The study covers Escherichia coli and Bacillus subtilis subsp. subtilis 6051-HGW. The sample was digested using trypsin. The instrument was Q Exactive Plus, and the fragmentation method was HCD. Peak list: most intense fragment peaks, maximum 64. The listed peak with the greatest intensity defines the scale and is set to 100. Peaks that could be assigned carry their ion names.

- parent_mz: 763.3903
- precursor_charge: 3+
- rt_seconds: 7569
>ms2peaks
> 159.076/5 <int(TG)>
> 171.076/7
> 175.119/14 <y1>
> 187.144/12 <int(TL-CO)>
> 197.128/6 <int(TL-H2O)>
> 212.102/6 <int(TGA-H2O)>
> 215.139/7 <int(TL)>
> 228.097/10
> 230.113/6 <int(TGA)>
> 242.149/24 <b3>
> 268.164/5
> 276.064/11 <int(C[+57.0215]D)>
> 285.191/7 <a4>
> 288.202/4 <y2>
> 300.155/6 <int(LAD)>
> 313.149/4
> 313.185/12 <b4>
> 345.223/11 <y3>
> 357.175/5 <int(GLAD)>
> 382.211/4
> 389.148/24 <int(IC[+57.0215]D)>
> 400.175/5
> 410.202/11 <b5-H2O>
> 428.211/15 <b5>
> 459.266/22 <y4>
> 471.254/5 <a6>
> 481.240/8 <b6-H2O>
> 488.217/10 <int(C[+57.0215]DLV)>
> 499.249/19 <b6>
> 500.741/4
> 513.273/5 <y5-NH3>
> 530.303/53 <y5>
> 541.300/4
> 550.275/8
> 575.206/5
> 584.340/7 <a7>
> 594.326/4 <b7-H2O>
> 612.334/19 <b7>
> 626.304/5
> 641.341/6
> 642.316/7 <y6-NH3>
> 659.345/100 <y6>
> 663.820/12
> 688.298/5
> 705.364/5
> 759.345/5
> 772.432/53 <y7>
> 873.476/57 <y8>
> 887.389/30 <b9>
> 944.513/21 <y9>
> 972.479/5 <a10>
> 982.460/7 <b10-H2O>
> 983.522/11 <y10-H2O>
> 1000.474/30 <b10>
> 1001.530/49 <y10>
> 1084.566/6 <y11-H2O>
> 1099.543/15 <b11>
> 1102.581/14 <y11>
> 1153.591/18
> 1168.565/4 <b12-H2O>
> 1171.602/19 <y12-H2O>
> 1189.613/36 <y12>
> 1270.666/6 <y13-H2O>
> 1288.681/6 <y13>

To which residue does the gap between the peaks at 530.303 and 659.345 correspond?
gap=129.042; residue=glutamate (E); residue mass=129.043

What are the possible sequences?
AGLADAIC[+57.0215]DLVSTGATLEANGLR
Probability: 99%

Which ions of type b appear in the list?
b3, b4, b5, b6, b7, b9, b10 and b11.

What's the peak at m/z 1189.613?
m/z 1189.613 is assigned as y12, that is, the last 12 residues (STGATLEANGLR), charge 1+.

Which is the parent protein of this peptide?
ATP phosphoribosyltransferase (hisG, Q8X8T4, Escherichia coli), residues 161 to 183.

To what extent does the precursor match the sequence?
theoretical_mz=763.3899; error=+0.6 ppm.